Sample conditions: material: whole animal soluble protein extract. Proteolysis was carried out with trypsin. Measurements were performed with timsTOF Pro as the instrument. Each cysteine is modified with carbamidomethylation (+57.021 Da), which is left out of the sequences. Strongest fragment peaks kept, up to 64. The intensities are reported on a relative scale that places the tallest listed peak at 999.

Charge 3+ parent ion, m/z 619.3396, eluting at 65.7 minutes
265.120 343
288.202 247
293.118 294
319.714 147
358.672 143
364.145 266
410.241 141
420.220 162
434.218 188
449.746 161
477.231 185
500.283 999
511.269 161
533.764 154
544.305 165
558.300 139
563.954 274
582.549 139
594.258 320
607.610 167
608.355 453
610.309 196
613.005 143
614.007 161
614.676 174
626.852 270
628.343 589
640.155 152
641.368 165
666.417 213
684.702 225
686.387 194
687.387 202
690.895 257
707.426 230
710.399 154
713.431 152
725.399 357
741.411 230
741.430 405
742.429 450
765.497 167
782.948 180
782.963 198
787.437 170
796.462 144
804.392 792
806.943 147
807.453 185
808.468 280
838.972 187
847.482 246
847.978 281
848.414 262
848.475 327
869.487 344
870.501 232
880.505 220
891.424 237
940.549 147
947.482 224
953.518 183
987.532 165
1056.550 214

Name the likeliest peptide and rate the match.
- YEALKPVWQIQPDLR	0.99

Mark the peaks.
{"y(2)": 288.202, "y(4)": 500.283, "y(5)": 628.343, "y(6)": 741.430, "y(7)": 869.487, "b(2)": 293.118, "b(3)": 364.145, "b(4)": 477.231, "b(8)": 987.532, "b(9)(2+)": 558.300, "a(2)": 265.120, "int(PVWQ)": 511.269}